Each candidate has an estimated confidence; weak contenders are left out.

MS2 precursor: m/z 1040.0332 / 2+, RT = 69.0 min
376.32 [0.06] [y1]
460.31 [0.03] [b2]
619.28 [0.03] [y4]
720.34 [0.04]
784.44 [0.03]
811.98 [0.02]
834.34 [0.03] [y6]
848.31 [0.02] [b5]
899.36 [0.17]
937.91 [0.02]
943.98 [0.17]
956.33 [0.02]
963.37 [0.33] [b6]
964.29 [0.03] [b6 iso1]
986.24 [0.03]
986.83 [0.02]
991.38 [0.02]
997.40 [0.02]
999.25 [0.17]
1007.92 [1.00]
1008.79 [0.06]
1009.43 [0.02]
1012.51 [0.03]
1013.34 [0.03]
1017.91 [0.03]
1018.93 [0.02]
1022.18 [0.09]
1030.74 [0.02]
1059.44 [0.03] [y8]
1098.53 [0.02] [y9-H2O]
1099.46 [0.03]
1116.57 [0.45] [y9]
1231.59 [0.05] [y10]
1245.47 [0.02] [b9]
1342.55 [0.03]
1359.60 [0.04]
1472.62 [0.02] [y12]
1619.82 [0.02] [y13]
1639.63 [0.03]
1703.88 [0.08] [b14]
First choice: (+229.16)-MVM(+15.99)IQDGPQNTGADK(+229.16) [90%]; (+229.16)-M(+15.99)VMIQDGPQNTGADK(+229.16) [5%]
Modified residues: a TMT 6/10/11-plex tag on the N-terminus, oxidation on M3 and a TMT 6/10/11-plex tag on K15
Chemical formula: C81[13C]8H149N21[15N]2O29S2
Monoisotopic mass: 2078.0542 Da
Mass error: -1.1 ppm
Matched intensity: 36%
Bond coverage: 8 of 14
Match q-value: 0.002
Source protein: Far upstream element-binding protein 1 (Fubp1, Q91WJ8)
Position in protein: 215-229
Taxon: Mus musculus
Precursor neutral mass: 2078.052 Da
Stretches of unproven order: M1-V2, I4-Q5, P8-Q9, N10-T11, G12-D14

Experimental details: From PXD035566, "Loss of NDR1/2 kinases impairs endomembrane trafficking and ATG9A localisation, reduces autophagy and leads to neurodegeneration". The sample was taken from Mus musculus. Proteins were cut into peptides with trypsin. Instrument: Orbitrap Eclipse; fragmentation: CID. Fragment m/z values are accurate only to about 0.5.